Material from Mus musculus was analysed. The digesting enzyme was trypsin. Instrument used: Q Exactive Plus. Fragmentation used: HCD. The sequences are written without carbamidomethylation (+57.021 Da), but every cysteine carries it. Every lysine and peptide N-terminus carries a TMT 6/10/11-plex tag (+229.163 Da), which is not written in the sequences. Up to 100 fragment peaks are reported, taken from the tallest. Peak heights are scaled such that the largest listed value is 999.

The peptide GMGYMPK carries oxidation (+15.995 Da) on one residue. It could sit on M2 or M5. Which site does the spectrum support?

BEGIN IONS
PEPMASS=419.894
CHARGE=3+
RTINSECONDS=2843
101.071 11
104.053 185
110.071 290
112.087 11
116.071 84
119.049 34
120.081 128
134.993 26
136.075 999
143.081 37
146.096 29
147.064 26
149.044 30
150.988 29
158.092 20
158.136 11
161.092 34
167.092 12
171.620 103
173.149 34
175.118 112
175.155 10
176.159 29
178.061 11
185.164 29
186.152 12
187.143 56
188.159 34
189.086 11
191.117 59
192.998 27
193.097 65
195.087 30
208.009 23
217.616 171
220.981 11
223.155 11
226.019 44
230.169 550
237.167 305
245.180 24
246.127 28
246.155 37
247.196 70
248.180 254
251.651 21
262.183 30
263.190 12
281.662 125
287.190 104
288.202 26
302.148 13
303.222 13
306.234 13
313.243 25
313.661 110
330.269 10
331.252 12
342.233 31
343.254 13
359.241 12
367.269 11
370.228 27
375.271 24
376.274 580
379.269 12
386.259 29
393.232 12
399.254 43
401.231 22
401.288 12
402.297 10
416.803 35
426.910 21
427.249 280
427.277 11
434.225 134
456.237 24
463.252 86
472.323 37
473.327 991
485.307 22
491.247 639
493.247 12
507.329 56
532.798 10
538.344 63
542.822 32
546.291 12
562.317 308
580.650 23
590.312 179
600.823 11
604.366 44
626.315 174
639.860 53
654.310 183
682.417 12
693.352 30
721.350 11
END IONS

The observation of b2 at 434.225, b3 at 491.247 and b4 at 654.310 is consistent with M2 and inconsistent with M5. M2 is the site: GM[Oxidation]GYMPK.

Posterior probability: 98%
Fragment annotation: 104.053 [immonium M], 136.075 [immonium Y], 230.169 [intact tag], 237.167 [y2^2], 287.190 [b1], 370.228 [b2-CH4SO], 376.274 [y1], 427.249 [b3-CH4SO], 434.225 [b2], 463.252 [a3], 473.327 [y2], 491.247 [b3], 590.312 [b4-CH4SO], 604.366 [y3], 626.315 [a4], 654.310 [b4], 721.350 [b5-CH4SO]